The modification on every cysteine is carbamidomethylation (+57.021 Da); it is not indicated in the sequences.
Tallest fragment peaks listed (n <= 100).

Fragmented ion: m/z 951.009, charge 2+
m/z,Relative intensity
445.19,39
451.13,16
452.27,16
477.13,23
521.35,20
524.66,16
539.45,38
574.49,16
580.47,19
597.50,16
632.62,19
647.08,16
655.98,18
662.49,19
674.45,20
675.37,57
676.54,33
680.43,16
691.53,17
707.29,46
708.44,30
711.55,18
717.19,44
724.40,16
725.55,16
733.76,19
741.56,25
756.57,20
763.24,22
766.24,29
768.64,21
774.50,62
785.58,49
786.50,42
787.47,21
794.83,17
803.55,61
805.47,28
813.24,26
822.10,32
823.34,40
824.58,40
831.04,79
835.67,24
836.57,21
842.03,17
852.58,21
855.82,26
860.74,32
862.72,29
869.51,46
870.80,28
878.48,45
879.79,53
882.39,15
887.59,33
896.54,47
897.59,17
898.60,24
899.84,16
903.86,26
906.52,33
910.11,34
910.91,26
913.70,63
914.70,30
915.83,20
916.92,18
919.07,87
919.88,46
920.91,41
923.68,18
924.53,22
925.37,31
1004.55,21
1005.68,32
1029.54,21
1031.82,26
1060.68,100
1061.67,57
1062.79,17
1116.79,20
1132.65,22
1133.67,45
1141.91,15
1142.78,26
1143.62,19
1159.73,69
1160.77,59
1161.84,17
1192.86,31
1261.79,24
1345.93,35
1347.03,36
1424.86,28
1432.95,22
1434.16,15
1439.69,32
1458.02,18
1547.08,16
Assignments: 574.49 y(5) | 580.47 y(10)(2+) | 675.37 y(6) | 676.54 y(6) 13C | 717.19 y(12)(2+) | 724.40 b(6)-H2O | 803.55 y(7) | 1060.68 y(9) | 1061.67 y(9) 13C | 1159.73 y(10) | 1160.77 y(10) 13C | 1345.93 y(11) | 1347.03 y(11) 13C | 1432.95 y(12)
Proposed peptides:
- QLINSWVEKQTEGQIK, 0.99
Molecular formula: C84H137N23O27
Calculated mass: 1900.0054 Da
Backbone bonds with an ion: 7 of 15
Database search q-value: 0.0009
Taxon: Gallus gallus
Order taken from the database: Q1-N4, E8-K9, E12-K16

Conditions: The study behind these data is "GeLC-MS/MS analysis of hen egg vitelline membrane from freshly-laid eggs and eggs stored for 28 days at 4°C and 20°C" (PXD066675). Organism of origin: Gallus gallus. Digestion protease: trypsin. Run on LTQ Orbitrap Velos. MS2 resolution: low (0.5 m/z tolerance).